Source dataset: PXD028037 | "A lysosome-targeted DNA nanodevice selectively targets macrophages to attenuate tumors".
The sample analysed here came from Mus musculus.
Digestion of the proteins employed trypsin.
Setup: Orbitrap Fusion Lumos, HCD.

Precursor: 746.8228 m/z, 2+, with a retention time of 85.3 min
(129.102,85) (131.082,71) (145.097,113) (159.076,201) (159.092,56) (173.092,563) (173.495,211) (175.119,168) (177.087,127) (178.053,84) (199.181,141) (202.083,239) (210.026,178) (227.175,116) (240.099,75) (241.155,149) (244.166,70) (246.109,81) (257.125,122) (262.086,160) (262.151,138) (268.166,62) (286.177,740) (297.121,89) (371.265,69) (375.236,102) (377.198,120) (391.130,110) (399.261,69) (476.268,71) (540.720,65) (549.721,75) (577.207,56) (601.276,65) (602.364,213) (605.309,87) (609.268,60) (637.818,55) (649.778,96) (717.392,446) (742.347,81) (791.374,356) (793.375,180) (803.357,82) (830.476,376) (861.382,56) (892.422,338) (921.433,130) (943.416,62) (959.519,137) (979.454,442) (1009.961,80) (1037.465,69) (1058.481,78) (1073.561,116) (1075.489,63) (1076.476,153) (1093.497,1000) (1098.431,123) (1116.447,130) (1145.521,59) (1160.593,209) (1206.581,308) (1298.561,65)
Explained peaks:
177.087,y(2)+
377.198,y(4)+
803.357,y(8)+
262.086,b(2)+
391.130,b(3)+
577.207,b(4)+
1116.447,b(9)+
159.076,y(2)-H2O+
246.109,y(3)-H2O+
1098.431,b(9)-H2O+
549.721,b(9)-H2O++
1298.561,b(11)-H2O+
649.778,b(11)-H2O++
159.092,immonium W
Suggested sequence: TC(cam)EWIHDSSLSAS
Chance of being right: 85%
Monoisotopic mass: 1491.6300 Da; Matched intensity: 14%; Backbone bonds with an ion: 6 of 12; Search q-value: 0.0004; From protein: Prosaposin (Psap, Q61207); Position in protein: 93-105; Termini: one end was not made by the enzyme; Order taken from the database: T1-C2, H6-S9, L10-S11, A12-S13